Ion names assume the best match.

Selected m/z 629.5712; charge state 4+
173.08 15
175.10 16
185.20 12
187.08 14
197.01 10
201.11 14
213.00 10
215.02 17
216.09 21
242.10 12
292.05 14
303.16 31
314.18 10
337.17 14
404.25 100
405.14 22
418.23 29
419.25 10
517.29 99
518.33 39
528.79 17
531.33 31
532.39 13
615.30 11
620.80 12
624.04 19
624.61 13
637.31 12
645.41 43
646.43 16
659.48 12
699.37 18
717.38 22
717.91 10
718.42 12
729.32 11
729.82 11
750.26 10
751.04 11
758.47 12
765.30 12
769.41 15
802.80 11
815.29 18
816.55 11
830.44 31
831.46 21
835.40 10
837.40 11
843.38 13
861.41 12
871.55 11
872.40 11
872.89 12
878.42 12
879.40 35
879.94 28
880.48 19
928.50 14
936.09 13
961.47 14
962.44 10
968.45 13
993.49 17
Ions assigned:
y1 175.10
y3 303.16
y4 404.25
y5 517.29
y6 645.41
y7 758.47
y14^2 843.38
b2 216.09
b7 717.38
b8 830.44
b9 993.49
b15^2 879.40
b16^2 936.09
b7-H2O 699.37
y4 iso1 405.14
y5 iso1 518.33
y6 iso1 646.43
Shortlist: {"SKAE[Methyl]AESLYQSKYEELQITAGR": "about even", "SKAEAE[Methyl]SLYQSKYEELQITAGR": "about even"}

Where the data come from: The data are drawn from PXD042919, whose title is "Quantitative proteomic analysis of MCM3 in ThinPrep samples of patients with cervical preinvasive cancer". The sample was obtained from Homo sapiens. Experimental condition: material: cervical cytology cells (ThinPrep liquid-based sample); method: Orbitrap Fusion, DDA. The enzyme used for digestion was trypsin. Fragment m/z values are accurate only to about 0.5.